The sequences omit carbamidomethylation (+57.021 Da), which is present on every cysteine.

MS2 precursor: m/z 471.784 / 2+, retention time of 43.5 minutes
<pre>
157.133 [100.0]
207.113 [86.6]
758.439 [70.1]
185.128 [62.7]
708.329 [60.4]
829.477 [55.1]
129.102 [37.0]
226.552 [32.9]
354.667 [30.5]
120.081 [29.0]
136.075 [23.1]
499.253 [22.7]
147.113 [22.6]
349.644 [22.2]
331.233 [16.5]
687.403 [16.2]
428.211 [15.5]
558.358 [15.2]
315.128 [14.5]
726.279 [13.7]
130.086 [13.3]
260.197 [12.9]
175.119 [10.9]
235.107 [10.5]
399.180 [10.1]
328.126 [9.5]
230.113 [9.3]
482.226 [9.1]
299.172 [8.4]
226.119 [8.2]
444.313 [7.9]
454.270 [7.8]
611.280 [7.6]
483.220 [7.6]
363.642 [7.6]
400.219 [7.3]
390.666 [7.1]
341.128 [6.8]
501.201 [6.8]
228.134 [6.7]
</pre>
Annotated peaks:
* 157.133 = a2+
* 758.439 = y7+
* 185.128 = b2+
* 829.477 = y8+
* 129.102 = y1-H2O+
* 499.253 = b5+
* 147.113 = y1+
* 331.233 = y3+
* 687.403 = y6+
* 428.211 = int(AENL)
* 558.358 = y5+
* 315.128 = int(AEN)
* 130.086 = y1-NH3+
* 260.197 = y2+
* 482.226 = b5-NH3+
* 299.172 = int(NLA)
* 444.313 = y4+
* 228.134 = int(NL)
Sequence: LAAENLAIK, 99%
Modifications: none | Bond coverage: 8 of 8 | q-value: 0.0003 | Order not fixed by the main ion series: none

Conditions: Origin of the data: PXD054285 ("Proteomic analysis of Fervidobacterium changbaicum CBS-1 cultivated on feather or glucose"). The sample comes from Fervidobacterium changbaicum. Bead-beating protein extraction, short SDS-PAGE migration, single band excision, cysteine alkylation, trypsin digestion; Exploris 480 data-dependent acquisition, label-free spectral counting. Recorded for this sample: strain: CBS-1; genome: CP026721. Protein digestion was performed with trypsin. Instrument for these spectra: Orbitrap Exploris 480.